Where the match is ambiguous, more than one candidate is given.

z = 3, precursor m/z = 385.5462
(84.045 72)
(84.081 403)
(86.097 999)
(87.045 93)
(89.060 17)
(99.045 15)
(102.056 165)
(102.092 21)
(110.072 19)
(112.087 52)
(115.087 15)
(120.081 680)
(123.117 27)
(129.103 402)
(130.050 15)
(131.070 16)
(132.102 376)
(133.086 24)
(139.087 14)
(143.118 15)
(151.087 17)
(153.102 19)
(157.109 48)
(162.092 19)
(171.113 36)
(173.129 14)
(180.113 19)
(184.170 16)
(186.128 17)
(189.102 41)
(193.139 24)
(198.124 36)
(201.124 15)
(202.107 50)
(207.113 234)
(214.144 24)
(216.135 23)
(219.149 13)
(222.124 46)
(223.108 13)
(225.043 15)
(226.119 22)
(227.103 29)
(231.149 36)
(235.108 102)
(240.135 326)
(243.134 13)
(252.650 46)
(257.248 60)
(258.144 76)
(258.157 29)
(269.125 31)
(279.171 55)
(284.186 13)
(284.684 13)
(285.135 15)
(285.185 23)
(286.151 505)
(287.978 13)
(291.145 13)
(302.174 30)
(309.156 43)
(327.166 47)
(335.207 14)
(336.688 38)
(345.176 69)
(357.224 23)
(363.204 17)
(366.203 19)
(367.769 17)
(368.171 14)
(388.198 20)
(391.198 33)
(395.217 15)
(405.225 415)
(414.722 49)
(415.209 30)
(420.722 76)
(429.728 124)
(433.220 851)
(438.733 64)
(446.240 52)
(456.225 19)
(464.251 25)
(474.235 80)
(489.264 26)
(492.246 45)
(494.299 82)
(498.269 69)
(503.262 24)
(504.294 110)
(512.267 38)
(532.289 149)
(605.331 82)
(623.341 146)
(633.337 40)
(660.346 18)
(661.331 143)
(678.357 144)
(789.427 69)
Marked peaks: y1 132.102, y2 279.171, y3 366.203, y4 494.299, y5 623.341, b2 286.151, b3 433.220, b4 532.289, b5 661.331, b6 789.427, b6^2 395.217, b7^2 438.733, b8^2 512.267, y5-H2O 605.331, b2-NH3 269.125, b3-H2O 415.209, b7-H2O^2 429.728, b8-H2O^2 503.262, a2 258.157, a3 405.225, a4 504.294, a5 633.337, KS-H2O internal 198.124, SF-CO internal 207.113, KS internal 216.135, SF internal 235.108, EK-H2O internal 240.135, EK internal 258.144, EKS-H2O internal 327.166, EKS internal 345.176, KSF internal 363.204, EKSF internal 492.246, E-H2O immonium 84.045, K-NH3 immonium 84.081, L/I immonium 86.097, E immonium 102.056, R-NH3 immonium 112.087, F immonium 120.081
Leading candidate: REFVEKSFL
Confidence: very strong, 99%
Next best: none in contention
Mods: none; Chemical formula: C54H83N13O15; Monoisotopic mass: 1153.6132 Da; Backbone bonds with an ion: 7 of 8; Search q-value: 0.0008; Protein match: GDP-mannose 4,6 dehydratase (GMDS, O60547); Taxon: Homo sapiens

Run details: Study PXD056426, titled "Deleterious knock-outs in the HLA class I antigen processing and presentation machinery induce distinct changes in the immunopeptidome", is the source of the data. Source species: Homo sapiens. Sample conditions: strain: HAP1; material: cultured cells; extract: HLA class I immunopeptides (W6/32 immunoprecipitation). No digest: the peptides were measured without adding a protease. The mass spectrometer used was Q Exactive HF, with HCD as the fragmentation method.